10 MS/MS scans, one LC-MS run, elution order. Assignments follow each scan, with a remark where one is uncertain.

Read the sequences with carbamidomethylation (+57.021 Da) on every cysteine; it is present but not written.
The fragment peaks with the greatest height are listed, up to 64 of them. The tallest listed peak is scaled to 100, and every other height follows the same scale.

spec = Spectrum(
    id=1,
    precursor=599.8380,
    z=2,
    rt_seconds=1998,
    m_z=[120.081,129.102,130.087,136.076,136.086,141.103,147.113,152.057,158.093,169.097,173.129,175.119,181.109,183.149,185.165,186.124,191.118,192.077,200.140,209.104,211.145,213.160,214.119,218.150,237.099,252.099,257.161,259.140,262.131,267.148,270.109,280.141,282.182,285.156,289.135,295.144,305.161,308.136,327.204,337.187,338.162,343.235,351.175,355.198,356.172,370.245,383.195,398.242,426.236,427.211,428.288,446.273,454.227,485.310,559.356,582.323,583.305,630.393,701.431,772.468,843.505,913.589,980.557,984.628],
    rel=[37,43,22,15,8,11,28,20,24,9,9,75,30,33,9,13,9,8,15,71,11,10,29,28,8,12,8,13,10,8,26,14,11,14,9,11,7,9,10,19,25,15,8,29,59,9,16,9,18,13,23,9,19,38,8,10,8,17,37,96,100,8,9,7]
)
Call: FAHAAAAIAVTR 0.99
Interpreted peaks: 175.119 is y1+ +R; 446.273 is y4+ +AVT; 559.356 is y5+ +I; 630.393 is y6+ +A; 701.431 is y7+ +A; 772.468 is y8+ +A; 843.505 is y9+ +A; 980.557 is y10+ +H; 356.172 is b3+ +FAH; 427.211 is b4+ +A; 158.093 is y1-NH3+; 259.140 is y2-NH3+; 338.162 is b3-H2O+; 191.118 is a2+; 214.119 is internal AAA; 280.141 is internal AHA; 285.156 is internal AAAA; 327.204 is internal AAAI; 351.175 is internal AHAA; 120.081 is Imm-F

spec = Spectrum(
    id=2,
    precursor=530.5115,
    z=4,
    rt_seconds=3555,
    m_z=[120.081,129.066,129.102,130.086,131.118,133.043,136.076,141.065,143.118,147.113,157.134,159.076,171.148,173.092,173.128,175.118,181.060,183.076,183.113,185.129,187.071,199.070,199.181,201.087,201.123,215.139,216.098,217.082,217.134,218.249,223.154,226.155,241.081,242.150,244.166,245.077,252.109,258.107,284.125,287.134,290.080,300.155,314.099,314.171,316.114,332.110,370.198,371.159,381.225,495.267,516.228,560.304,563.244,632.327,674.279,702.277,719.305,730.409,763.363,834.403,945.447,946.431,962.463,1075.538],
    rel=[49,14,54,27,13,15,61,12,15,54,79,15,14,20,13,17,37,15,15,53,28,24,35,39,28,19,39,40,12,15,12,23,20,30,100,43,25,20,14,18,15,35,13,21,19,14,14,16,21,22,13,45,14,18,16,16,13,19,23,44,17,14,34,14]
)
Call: LADESSQEALIQAMHNHPK 0.99
Protein: Arsenate reductase (PMI1569, B4EY83) | Residues: 73-91 | Species: Proteus mirabilis
Interpreted peaks: 147.113 is y1+ +K; 244.166 is y2+ +P; 381.225 is y3+ +H; 495.267 is y4+ +N; 632.327 is y5+ +H; 763.363 is y6+ +M; 834.403 is y7+ +A; 962.463 is y8+ +Q; 1075.538 is y9+ +I; 185.129 is b2+ +LA; 300.155 is b3+ +D; 516.228 is b5+ +ES; 129.102 is y1-H2O+; 130.086 is y1-NH3+; 226.155 is y2-H2O+; 157.134 is a2+; 314.099 is internal DES-H2O; 314.171 is internal EAL; 316.114 is internal ADE; 332.110 is internal DES

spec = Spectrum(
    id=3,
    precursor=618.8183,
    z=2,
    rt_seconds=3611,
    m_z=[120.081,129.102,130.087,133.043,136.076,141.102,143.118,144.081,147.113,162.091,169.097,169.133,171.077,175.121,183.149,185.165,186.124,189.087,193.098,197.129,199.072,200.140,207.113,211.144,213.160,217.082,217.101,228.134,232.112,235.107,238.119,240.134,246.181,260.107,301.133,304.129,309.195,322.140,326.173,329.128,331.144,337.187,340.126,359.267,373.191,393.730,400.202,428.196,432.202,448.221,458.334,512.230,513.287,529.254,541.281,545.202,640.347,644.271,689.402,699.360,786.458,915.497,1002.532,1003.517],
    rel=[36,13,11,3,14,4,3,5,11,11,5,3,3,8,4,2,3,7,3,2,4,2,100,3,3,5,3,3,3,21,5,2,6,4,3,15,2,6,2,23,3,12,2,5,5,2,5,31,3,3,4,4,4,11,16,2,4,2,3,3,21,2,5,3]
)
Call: SFSEPACVIVK 0.99
Protein: Bifunctional purine biosynthesis protein PurH (purH, B4EYT2) | Residues: 277-287 | Species: Proteus mirabilis
Interpreted peaks: 147.113 is y1+ +K; 246.181 is y2+ +V; 359.267 is y3+ +I; 458.334 is y4+ +V; 689.402 is y6+ +AC; 786.458 is y7+ +P; 393.730 is y7++; 915.497 is y8+ +E; 1002.532 is y9+ +S; 235.107 is b2+ +SF; 322.140 is b3+ +S; 129.102 is y1-H2O+; 130.087 is y1-NH3+; 217.101 is b2-H2O+; 304.129 is b3-H2O+; 207.113 is a2+; 141.102 is internal PA-CO; 169.097 is internal PA; 185.165 is internal VI-CO; 189.087 is internal SE-CO; 199.072 is internal SE-H2O; 213.160 is internal VI; 217.082 is internal SE; 232.112 is internal CV-CO; 260.107 is internal CV; 329.128 is internal PAC; 331.144 is internal ACV; 373.191 is internal CVI; 428.196 is internal PACV; 541.281 is internal PACVI; 640.347 is internal PACVIV; 120.081 is Imm-F; 133.043 is Imm-C(cam)

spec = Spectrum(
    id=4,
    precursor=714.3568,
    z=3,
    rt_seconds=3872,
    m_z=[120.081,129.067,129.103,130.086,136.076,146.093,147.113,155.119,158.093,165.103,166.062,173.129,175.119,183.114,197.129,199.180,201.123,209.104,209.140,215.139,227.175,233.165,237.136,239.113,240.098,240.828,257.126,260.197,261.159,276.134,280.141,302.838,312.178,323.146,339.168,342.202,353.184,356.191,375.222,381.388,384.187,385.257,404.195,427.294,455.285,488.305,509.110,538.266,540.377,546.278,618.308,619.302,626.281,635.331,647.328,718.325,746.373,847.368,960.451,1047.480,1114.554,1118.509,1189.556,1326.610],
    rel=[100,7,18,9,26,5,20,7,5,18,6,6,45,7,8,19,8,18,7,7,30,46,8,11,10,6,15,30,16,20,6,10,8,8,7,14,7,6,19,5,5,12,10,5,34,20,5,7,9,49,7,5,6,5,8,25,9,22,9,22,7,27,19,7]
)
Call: IFQQLNAHAASIEGDSFHR 0.99
Protein: Phosphoribulokinase (prkB, B4EZ58) | Residues: 28-46 | Species: Proteus mirabilis
Interpreted peaks: 175.119 is y1+ +R; 312.178 is y2+ +H; 546.278 is y4+ +SF; 718.325 is y6+ +GD; 847.368 is y7+ +E; 960.451 is y8+ +I; 1047.480 is y9+ +S; 1189.556 is y11+ +AA; 1326.610 is y12+ +H; 261.159 is b2+ +IF; 158.093 is y1-NH3+; 233.165 is a2+; 173.129 is internal SI-CO; 183.114 is internal SI-H2O; 201.123 is internal SI; 209.104 is internal AH; 257.126 is internal QQ; 276.134 is internal FQ; 280.141 is internal AHA; 323.146 is internal NAH; 356.191 is internal QLN; 404.195 is internal FQQ; 120.081 is Imm-F

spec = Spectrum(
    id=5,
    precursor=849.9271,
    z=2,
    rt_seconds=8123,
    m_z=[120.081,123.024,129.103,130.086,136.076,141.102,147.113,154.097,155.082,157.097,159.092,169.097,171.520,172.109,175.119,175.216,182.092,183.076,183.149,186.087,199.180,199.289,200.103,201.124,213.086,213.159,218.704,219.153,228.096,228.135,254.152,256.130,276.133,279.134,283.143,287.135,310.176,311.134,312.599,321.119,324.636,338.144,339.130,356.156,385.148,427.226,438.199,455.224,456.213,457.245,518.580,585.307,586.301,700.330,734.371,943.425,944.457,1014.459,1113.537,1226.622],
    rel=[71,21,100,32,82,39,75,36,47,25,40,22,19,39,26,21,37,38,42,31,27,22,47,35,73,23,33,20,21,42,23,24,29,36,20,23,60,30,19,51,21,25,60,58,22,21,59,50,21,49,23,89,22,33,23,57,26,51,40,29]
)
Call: QASSVIVAGWDGAFYK 0.99
Protein: Lipoprotein (PMI1873, B4EZW1) | Residues: 94-109 | Species: Proteus mirabilis
Interpreted peaks: 147.113 is y1+ +K; 310.176 is y2+ +Y; 457.245 is y3+ +F; 585.307 is y5+ +GA; 700.330 is y6+ +D; 943.425 is y8+ +GW; 1014.459 is y9+ +A; 1113.537 is y10+ +V; 1226.622 is y11+ +I; 200.103 is b2+ +QA; 287.135 is b3+ +S; 129.103 is y1-H2O+; 130.086 is y1-NH3+; 182.092 is b2-H2O+; 183.076 is b2-NH3+; 356.156 is b4-H2O+; 455.224 is b5-H2O+; 456.213 is b5-NH3+; 172.109 is a2+; 213.159 is internal VI; 228.135 is internal VAG; 276.133 is internal GAF; 120.081 is Imm-F; 136.076 is Imm-Y; 159.092 is Imm-W

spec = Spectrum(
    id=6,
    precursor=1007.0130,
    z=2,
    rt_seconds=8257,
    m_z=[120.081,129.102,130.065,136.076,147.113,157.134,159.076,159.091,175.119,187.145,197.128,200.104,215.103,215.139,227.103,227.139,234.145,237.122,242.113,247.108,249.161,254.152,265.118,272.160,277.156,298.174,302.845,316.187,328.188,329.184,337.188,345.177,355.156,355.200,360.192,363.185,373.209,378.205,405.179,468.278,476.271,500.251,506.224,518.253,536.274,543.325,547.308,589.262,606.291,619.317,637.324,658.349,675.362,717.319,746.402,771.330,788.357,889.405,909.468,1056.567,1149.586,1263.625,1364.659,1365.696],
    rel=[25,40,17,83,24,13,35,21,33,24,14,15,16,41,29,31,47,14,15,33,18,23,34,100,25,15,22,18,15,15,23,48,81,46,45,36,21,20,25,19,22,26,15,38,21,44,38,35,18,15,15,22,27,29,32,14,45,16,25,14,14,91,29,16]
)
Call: SAIYTLTPEQYAQAIESK 0.95
Protein: Peptide methionine sulfoxide reductase MsrA (msrA, B4F290) | Residues: 137-154 | Species: Proteus mirabilis
Interpreted peaks: 147.113 is y1+ +K; 234.145 is y2+ +S; 363.185 is y3+ +E; 476.271 is y4+ +I; 547.308 is y5+ +A; 675.362 is y6+ +Q; 746.402 is y7+ +A; 909.468 is y8+ +Y; 1263.625 is y11+ +PEQ; 1364.659 is y12+ +T; 159.076 is b2+ +SA; 272.160 is b3+ +I; 536.274 is b5+ +YT; 129.102 is y1-H2O+; 345.177 is y3-H2O+; 254.152 is b3-H2O+; 298.174 is internal TLT-H2O; 316.187 is internal TLT; 360.192 is internal IYT-H2O; 378.205 is internal IYT; 589.262 is internal PEQYA; 717.319 is internal PEQYAQ; 136.076 is Imm-Y

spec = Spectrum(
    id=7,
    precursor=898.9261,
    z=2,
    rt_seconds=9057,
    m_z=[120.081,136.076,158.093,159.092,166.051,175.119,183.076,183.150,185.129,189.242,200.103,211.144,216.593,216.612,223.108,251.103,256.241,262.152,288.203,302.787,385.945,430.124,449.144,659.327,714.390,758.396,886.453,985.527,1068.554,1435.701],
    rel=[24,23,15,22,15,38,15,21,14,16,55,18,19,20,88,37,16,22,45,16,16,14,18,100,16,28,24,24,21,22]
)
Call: SYIDWM[+15.9949]VQVPWNSR 0.99
Protein: Lon protease (lon, B4EU55) | Residues: 293-306 | Species: Proteus mirabilis
Interpreted peaks: 175.119 is y1+ +R; 262.152 is y2+ +S; 659.327 is y5+ +PWN; 758.396 is y6+ +V; 886.453 is y7+ +Q; 985.527 is y8+ +V; 251.103 is b2+ +SY; 158.093 is y1-NH3+; 1068.554 is y9-CH4SO+; 223.108 is a2+; 136.076 is Imm-Y; 159.092 is Imm-W

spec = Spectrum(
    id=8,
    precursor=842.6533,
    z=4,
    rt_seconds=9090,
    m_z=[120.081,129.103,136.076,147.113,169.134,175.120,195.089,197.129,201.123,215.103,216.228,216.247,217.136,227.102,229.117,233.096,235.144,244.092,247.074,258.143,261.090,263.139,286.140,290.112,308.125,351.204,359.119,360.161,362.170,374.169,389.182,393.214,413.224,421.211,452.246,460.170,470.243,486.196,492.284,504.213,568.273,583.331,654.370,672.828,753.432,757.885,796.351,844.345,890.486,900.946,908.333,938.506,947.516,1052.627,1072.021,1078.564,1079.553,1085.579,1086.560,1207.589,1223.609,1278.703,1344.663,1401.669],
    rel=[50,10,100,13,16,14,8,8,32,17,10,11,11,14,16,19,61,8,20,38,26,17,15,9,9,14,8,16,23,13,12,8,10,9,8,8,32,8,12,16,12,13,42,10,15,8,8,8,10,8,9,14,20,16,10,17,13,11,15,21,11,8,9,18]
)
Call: VYSGLMDIMTDNEVEGVLGHEMGHVALGHTR 0.90
Protein: Peptidase (PMI3613, B4EX12) | Residues: 111-141 | Species: Proteus mirabilis
Interpreted peaks: 175.120 is y1+ +R; 413.224 is y3+ +HT; 470.243 is y4+ +G; 583.331 is y5+ +L; 654.370 is y6+ +A; 753.432 is y7+ +V; 890.486 is y8+ +H; 947.516 is y9+ +G; 1078.564 is y10+ +M; 1207.589 is y11+ +E; 1344.663 is y12+ +H; 672.828 is y12++; 1401.669 is y13+ +G; 757.885 is y14++ +L; 263.139 is b2+ +VY; 389.182 is b4-H2O+; 235.144 is a2+; 258.143 is internal SGL; 286.140 is internal VEG; 290.112 is internal YSG-H2O; 308.125 is internal YSG; 359.119 is internal DNE; 360.161 is internal LMD; 421.211 is internal YSGL; 136.076 is Imm-Y

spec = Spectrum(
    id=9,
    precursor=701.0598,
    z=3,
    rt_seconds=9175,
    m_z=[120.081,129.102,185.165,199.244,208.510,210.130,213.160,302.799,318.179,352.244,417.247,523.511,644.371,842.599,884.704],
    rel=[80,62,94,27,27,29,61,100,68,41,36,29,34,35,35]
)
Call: LVFAEGVSATIQQINIVGNK 0.60
Interpreted peaks: 318.179 is y3+ +GNK; 417.247 is y4+ +V; 644.371 is y6+ +NI; 213.160 is b2+ +LV; 129.102 is y1-H2O+; 185.165 is a2+; 120.081 is Imm-F

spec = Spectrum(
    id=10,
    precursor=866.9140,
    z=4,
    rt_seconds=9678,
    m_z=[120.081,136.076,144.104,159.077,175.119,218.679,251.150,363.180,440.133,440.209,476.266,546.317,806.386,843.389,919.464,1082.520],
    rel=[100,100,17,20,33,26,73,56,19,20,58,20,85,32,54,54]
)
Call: LHQDYWPQHYPEIAASADFLYLSQDIGMR 0.90
Protein: Hydrolase (PMI2875, B4EZB5) | Residues: 112-140 | Species: Proteus mirabilis
Interpreted peaks: 175.119 is y1+ +R; 363.180 is y3+ +GM; 476.266 is y4+ +I; 806.386 is y7+ +SQD; 919.464 is y8+ +L; 1082.520 is y9+ +Y; 251.150 is b2+ +LH; 843.389 is b6+; 159.077 is internal AS; 120.081 is Imm-F; 136.076 is Imm-Y

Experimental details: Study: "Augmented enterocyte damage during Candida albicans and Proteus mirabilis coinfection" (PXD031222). Species in the dataset: Candida albicans and Proteus mirabilis HI4320. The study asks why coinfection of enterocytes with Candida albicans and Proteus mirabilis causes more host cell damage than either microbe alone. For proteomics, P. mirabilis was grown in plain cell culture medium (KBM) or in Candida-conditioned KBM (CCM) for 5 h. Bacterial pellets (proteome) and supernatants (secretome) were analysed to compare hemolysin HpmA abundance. Sample details: strain: HI4320; medium: KBM cell culture medium; treatment: none (unconditioned medium); time: 5 h. Proteins were subjected to digestion with trypsin. MS used: Q Exactive HF.